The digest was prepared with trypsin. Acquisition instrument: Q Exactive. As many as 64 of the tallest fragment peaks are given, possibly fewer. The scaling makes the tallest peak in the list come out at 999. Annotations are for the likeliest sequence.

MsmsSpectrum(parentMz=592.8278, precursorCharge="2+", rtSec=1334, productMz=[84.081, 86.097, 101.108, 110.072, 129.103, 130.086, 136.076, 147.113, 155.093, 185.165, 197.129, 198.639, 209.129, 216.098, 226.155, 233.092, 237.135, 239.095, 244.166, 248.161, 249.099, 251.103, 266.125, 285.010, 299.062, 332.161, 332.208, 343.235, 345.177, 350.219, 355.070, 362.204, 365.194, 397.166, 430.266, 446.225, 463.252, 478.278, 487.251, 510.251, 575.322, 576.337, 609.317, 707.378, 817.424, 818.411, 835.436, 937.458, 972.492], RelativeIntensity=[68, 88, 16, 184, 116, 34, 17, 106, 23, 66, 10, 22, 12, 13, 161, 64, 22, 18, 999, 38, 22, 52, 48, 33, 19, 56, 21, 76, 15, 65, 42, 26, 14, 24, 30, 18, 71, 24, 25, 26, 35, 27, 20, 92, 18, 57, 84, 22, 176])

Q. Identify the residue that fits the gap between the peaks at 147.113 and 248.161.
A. Gap of 101.048 observed, consistent with residue mass 101.048 for threonine (T).

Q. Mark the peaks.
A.
147.113 y_1 +K
248.161 y_2 +T
362.204 y_3 +N
463.252 y_4 +T
576.337 y_5 +I
707.378 y_6 +M
835.436 y_7 +Q
972.492 y_8 +H
350.219 b_3 +IVH
478.278 b_4 +Q
609.317 b_5 +M
129.103 y_1-H2O
130.086 y_1-NH3
345.177 y_3-NH3
446.225 y_4-NH3
817.424 y_7-H2O
818.411 y_7-NH3
332.208 b_3-H2O
185.165 a_2
365.194 VHQ internal
397.166 HQM internal
510.251 HQMI internal
84.081 imm. K-NH3
86.097 imm. L/I
101.108 imm. K
110.072 imm. H

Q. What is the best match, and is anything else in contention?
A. IVHQMITNTK 0.99

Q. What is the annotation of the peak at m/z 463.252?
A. Ion: y_4. m/z: 463.252. Corresponds to the last 4 residues (TNTK), charge 1+.